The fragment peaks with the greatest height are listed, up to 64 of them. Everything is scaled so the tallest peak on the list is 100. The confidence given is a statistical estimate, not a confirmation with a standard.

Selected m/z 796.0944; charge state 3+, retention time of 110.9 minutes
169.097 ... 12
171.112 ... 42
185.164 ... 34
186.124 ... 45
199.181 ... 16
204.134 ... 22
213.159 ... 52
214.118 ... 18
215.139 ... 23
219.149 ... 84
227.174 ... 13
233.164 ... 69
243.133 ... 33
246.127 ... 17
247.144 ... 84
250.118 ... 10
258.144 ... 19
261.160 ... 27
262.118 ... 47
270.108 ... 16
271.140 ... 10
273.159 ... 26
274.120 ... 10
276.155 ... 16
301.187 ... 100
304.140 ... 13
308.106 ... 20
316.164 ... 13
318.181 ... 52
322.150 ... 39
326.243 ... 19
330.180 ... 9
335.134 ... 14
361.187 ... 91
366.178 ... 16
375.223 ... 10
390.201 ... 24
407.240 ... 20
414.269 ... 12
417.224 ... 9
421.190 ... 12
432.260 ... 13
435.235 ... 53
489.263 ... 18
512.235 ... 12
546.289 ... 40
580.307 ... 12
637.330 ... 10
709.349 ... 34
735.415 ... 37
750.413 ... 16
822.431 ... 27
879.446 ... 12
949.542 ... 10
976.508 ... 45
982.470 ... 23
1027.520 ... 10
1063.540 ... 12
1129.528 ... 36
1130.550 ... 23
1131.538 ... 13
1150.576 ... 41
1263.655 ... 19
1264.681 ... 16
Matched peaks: 204.134 = y2 +GK | 301.187 = y3 +P | 414.269 = y4 +I | 735.415 = y7 +PSH | 949.542 = y9 +TL | 171.112 = b2 +AV | 318.181 = b3 +F | 186.124 = y2-H2O
Assignment: AVFIELADTVNYTTLPSHIPGK
Conf.: good, 90%
PTMs: none
Formula: C110H172N26O33
Error: +1.4 ppm
Backbone bonds with an ion: 7 of 21
Source protein: Paraneoplastic antigen-like protein 5 (PNMA5, Q96PV4)
Residues: 64-85
Organism: Homo sapiens
Stretches of unproven order: A1-V2, I4-T13, T14-L15, P16-H18, G21-K22
Further peaks fit a co-eluting peptide: VFNVFC(cam)LYGNVEK (2+), giving 247.144 = b2 | 276.155 = y2 | 361.187 = b3 | 375.223 = y3 | 489.263 = y4 | 546.289 = y5 | 709.349 = y6 | 822.431 = y7 | 982.470 = y8 | 1129.528 = y9

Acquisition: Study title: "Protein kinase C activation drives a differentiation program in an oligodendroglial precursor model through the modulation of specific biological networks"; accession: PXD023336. The sample under study is from Homo sapiens. The study examines how protein kinase C stimulation by phorbol ester (PMA) drives differentiation of the MO3.13 human oligodendroglial cell line, using label-free shotgun proteomics. Only untreated control runs are present in this set. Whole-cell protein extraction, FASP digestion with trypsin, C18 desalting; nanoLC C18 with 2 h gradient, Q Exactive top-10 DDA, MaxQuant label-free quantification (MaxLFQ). Sample conditions: strain: MO3.13 oligodendroglial cell line; material: cells; treatment: untreated control; medium: DMEM high glucose with 10% FBS. Proteins were cut into peptides with trypsin. For these measurements the instrument was Q Exactive and fragmentation was done by HCD.